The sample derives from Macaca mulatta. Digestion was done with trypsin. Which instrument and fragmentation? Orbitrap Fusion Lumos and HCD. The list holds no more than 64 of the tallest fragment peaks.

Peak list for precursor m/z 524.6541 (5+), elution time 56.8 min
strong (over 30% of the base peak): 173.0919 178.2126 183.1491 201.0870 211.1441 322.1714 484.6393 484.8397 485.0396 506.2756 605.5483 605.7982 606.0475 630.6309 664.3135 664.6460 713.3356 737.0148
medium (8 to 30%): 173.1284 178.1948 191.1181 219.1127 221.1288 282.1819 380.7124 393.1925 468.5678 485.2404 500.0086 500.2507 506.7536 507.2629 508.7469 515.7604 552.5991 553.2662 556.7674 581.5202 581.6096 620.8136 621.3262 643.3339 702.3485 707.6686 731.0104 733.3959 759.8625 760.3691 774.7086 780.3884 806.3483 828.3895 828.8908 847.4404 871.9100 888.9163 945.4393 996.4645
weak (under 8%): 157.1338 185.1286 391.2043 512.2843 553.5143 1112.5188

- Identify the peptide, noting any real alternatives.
  AEPLAFTFSHDYKGSTSHHLMSR (99%)

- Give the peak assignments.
  173.0919 → a_2
183.1491 → internal PL-CO
737.0148 → y_19+++
664.6460 → y_17+++ isotope
484.8397 → y_21^5 isotope
201.0870 → b_2
211.1441 → internal PL
485.0396 → y_21^5 2nd isotope
713.3356 → y_18+++
664.3135 → y_17+++
506.2756 → y_4
322.1714 → y_5++
484.6393 → y_21^5
630.6309 → y_16+++
556.7674 → y_10++
581.6096 → y_15+++
485.2404 → y_21^5 3rd isotope
774.7086 → y_20+++
282.1819 → internal PLA
643.3339 → y_5
468.5678 → y_12+++
393.1925 → y_3
552.5991 → y_14+++
191.1181 → internal AF-CO
702.3485 → y_12++
620.8136 → y_11++
871.9100 → y_15++
760.3691 → y_13++ isotope
780.3884 → y_6
828.8908 → y_14++ isotope
945.4393 → y_16++
759.8625 → y_13++
219.1127 → internal AF
828.3895 → y_14++
185.1286 → internal LA
1112.5188 → y_10
157.1338 → internal LA-CO